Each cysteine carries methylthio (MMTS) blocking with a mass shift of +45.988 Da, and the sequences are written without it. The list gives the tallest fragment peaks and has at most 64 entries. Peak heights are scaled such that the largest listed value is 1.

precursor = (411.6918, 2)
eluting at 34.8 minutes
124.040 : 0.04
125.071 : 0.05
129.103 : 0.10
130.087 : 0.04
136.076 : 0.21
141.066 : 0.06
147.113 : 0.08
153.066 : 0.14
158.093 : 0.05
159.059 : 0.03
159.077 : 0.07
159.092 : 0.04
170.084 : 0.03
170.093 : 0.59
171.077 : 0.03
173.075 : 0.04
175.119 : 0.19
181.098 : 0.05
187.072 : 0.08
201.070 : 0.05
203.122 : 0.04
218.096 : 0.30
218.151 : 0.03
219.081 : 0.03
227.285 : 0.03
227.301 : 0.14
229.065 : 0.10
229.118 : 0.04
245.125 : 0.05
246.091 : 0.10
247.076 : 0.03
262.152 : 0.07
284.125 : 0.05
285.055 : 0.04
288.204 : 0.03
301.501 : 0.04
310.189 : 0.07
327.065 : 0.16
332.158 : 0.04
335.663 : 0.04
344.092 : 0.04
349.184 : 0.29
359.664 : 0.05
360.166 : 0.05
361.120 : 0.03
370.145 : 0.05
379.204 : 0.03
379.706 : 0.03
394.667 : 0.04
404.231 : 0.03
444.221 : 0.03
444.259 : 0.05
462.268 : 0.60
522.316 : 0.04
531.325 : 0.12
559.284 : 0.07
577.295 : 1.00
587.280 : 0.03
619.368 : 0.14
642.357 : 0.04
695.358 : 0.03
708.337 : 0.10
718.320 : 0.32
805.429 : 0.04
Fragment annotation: 175.12 -> y1 +R; 262.15 -> y2 +S; 349.18 -> y3 +S; 462.27 -> y4 +L; 577.30 -> y5 +D; 708.34 -> y6 +M; 246.09 -> b2 +NM; 361.12 -> b3 +D; 158.09 -> y1-NH3; 245.13 -> y2-NH3; 332.16 -> y3-NH3; 444.26 -> y4-H2O; 559.28 -> y5-H2O; 229.07 -> b2-NH3; 344.09 -> b3-NH3; 218.10 -> a2; 219.08 -> int(MD-CO); 229.12 -> int(DL); 247.08 -> int(MD)
ID: NMDLSSR
Certainty: 99%
Competing matches: none
Elemental formula: C31H55N11O13S
Calculated mass: 821.3702 Da
Intensity explained: 48%
Bonds covered: 6 of 6
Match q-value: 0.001
Precursor neutral mass: 821.369 Da
Order not shown by the fragments: none

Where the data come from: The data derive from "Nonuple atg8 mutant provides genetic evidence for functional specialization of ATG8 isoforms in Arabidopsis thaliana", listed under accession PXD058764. Source organism: Arabidopsis thaliana. The sample: strain: Col-0; material: seedlings, 7-day-old; extract: streptavidin pull-down of biotinylated proteins, on-bead trypsin digest. enzyme=trypsin. Fragmentation by HCD; spectra measured on Orbitrap Exploris 480.